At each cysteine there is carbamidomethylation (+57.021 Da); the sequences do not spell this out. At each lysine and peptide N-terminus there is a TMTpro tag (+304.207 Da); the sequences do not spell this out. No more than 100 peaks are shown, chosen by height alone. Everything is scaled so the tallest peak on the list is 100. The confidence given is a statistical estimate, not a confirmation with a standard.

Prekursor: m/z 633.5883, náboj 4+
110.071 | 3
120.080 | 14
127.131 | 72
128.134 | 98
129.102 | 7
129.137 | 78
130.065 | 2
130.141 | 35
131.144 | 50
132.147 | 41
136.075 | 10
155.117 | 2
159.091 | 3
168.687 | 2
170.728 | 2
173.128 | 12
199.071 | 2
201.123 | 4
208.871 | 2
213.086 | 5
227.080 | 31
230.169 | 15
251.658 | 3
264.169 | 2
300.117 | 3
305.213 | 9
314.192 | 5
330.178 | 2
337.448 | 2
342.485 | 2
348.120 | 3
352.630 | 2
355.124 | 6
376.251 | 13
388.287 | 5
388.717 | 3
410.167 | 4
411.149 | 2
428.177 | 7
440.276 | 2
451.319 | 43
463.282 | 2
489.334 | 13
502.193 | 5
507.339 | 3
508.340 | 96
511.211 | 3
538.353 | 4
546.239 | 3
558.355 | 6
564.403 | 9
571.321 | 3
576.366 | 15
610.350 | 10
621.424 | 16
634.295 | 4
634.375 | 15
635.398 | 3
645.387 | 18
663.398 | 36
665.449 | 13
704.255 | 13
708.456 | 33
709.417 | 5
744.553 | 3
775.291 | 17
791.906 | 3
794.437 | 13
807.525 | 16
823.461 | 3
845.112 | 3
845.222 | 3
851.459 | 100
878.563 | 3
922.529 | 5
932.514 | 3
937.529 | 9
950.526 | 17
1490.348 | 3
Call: ALSSMGVPDSQM(+15.99)EAVSLGK [99%]
Modified residues: oxidation on M12 | Elemental formula: C95[13C]14H185N23[15N]4O36S2 | Theoretical neutral mass: 2530.3268 Da | Precursor mass error: -1.1 ppm | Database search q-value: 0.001 | Neutral mass: 2530.324 Da | Order taken from the database: P8-E13
Fragment matches:
127.131,tag reporter
128.134,tag reporter
129.137,tag reporter
130.141,tag reporter
131.144,tag reporter
132.147,tag reporter
173.128,LS-CO internal
201.123,LS internal
213.086,PD internal
300.117,PDS internal
305.213,whole tag
348.120,M(+15.99)EA internal
376.251,b1
428.177,PDSQ internal
451.319,y1
489.334,b2
508.340,y2
558.355,b3-H2O
576.366,b3
621.424,y3
645.387,b4-H2O
663.398,b4
704.255,PDSQM(+15.99)E internal
708.456,y4
794.437,b5
807.525,y5
823.461,a6
851.459,b6
878.563,y6
922.529,a7
932.514,b7-H2O
950.526,b7

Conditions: Enzyme: trypsin. The measurements were made on Orbitrap Exploris 480. Peaks come from MaxQuant's processed lists, in which most multiply charged fragments are given as 1+.